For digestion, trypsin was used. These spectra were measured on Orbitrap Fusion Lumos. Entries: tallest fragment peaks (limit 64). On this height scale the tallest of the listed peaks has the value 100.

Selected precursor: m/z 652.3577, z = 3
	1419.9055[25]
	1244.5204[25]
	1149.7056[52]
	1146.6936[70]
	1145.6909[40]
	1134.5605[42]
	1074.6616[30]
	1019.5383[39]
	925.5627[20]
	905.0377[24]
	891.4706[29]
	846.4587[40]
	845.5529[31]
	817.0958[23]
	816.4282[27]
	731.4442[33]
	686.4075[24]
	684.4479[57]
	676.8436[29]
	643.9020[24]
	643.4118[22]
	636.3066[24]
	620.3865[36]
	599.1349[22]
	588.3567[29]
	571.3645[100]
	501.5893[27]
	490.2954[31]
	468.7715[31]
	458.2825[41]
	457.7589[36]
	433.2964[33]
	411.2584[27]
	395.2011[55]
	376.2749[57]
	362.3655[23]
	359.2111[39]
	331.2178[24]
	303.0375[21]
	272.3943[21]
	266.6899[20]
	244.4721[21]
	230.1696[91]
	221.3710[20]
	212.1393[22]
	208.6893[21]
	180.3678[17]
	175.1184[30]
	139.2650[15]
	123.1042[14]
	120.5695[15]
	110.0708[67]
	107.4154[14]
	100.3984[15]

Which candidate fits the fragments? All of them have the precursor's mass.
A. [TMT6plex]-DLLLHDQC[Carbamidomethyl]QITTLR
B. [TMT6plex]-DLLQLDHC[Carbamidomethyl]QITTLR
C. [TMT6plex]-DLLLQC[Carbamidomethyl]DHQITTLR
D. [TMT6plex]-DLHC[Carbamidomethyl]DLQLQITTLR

Choice A, [TMT6plex]-DLLLHDQC[Carbamidomethyl]QITTLR.

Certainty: 99%
Fragment assignments: immonium H = 110.0708; y1 = 175.1184; tag ion = 230.1696; b5++ = 411.2584; b2 = 458.2825; b6++ = 468.7715; y4 = 490.2954; b3 = 571.3645; y10++ = 636.3066; b9++ = 676.8436; b4 = 684.4479; y6 = 731.4442; y7 = 891.4706; y8 = 1019.5383; y9 = 1134.5605